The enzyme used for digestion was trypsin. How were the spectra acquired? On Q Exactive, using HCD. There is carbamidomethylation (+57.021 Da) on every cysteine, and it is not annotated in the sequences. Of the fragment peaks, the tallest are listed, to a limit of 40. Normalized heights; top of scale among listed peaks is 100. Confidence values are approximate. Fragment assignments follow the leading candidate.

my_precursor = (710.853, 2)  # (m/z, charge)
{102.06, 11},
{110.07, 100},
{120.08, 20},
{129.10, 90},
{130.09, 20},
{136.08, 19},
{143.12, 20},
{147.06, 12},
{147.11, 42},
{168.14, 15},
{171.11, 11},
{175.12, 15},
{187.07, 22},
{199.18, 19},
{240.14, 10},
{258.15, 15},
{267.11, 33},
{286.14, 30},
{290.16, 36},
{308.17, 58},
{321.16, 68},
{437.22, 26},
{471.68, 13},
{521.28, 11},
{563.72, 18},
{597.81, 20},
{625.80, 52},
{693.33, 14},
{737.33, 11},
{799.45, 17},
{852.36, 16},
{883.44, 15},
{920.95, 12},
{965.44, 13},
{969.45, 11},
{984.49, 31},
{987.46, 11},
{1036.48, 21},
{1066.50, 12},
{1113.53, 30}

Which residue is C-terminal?
K, that is, lysine.

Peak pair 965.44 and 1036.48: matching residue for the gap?
Difference 71.04, in line with alanine (A) (residue mass 71.04).

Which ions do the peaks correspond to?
[(129.10, "y1-H2O"), (147.11, "y1"), (286.14, "b3"), (187.07, "b2"), (1036.48, "y10"), (130.09, "y1-NH3"), (852.36, "y8"), (258.15, "a3"), (965.44, "y9"), (737.33, "y7"), (102.06, "Imm-E")]

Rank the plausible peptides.
GEVVALDSSTGEEK
Confidence in the match: 0.90
Not ruled out: none found

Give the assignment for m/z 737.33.
The peak at m/z 737.33 comes from y7, that is, the last 7 residues (SSTGEEK), charge 1+.

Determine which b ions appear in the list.
b2 and b3.